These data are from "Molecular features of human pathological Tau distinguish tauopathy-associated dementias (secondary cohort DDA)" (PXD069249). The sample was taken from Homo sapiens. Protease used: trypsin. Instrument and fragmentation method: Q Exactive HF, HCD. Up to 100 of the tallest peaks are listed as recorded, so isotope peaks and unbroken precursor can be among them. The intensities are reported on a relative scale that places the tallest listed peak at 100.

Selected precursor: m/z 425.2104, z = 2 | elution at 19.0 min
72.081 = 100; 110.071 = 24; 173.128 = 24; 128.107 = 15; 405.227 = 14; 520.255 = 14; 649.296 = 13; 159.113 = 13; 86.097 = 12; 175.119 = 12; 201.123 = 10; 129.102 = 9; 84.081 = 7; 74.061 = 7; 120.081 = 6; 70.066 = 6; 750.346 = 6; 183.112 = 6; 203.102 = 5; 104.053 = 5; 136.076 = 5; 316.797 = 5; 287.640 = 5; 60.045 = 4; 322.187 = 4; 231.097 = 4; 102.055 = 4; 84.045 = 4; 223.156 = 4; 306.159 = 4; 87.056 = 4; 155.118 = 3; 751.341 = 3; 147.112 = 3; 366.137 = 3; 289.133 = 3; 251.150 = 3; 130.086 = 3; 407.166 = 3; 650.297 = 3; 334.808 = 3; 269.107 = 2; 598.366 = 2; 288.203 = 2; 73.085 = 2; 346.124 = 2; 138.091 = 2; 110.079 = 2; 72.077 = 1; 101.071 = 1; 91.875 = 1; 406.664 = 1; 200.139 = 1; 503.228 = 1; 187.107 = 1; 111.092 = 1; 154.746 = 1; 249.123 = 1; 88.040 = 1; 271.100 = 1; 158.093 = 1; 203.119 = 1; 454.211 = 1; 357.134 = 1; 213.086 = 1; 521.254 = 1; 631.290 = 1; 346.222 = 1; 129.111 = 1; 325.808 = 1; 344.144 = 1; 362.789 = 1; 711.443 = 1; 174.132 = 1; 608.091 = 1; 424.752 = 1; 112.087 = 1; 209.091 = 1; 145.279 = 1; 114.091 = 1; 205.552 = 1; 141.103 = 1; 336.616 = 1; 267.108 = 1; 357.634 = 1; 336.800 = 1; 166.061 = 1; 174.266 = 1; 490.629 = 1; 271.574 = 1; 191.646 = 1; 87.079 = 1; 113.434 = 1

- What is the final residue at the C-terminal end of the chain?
  Arginine (R)

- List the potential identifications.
  VTEDVMR
Confidence: confident, 99%

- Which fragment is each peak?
  175.119 -> y1, 306.159 -> y2, 405.227 -> y3, 520.255 -> y4, 649.296 -> y5, 750.346 -> y6, 201.123 -> b2, 158.093 -> y1-NH3, 289.133 -> y2-NH3, 503.228 -> y4-NH3, 631.290 -> y5-H2O, 183.112 -> b2-H2O, 173.128 -> a2, 203.102 -> int TE-CO, 213.086 -> int TE-H2O, 231.097 -> int TE, 344.144 -> int EDV, 346.124 -> int TED, 72.081 -> immonium V, 74.061 -> immonium T, 84.045 -> immonium E-H2O, 88.040 -> immonium D, 102.055 -> immonium E, 104.053 -> immonium M, 112.087 -> immonium R-NH3, 73.085 -> immonium V iso1, 174.132 -> a2 iso1, 521.254 -> y4 iso1, 650.297 -> y5 iso1

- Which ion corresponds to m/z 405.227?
  For m/z 405.227, the assignment is y3: the last 3 residues (VMR), charge 1+.

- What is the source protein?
  Glucose-6-phosphate isomerase (GPI, P06744), residues 60 to 66.